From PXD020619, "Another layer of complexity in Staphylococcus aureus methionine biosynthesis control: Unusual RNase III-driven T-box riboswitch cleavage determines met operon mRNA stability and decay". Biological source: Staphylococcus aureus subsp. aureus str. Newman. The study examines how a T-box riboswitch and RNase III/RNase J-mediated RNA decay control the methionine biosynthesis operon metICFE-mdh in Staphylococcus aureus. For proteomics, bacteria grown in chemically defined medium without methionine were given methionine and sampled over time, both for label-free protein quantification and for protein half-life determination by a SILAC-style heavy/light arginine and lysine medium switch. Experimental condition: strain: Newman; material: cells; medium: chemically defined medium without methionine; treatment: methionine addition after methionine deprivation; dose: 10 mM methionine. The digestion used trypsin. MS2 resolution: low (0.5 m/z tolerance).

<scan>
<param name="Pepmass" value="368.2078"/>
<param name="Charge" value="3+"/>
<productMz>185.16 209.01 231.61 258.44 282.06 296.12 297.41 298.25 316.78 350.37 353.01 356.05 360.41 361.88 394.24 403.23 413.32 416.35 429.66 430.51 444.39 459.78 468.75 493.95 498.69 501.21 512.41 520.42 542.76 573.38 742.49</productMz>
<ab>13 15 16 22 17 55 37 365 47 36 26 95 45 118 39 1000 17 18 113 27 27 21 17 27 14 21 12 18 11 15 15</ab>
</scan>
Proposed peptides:
1. R(+10)R(+10)EEVDLR(+10), probability 0.99
Modifications: a heavy SILAC label on R1, a heavy SILAC label on R2 and a heavy SILAC label on R8
Formula: C25[13C]18H77N5[15N]12O15
Error: -1.6 ppm
Explained intensity: 64%
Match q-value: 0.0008
From protein: Chaperone protein DnaK (dnaK, A6QHC3)
Protein positions: 499-506
Protein's organism: Staphylococcus aureus
Measured neutral mass: 1101.602 Da
Order taken from the database: R1-E4, V5-D6, L7-R8
Interpreted peaks: b4^2 = 296.12; y2 = 298.25; b6-H2O^2 = 394.24; b6^2 = 403.23; b3-H2O = 444.39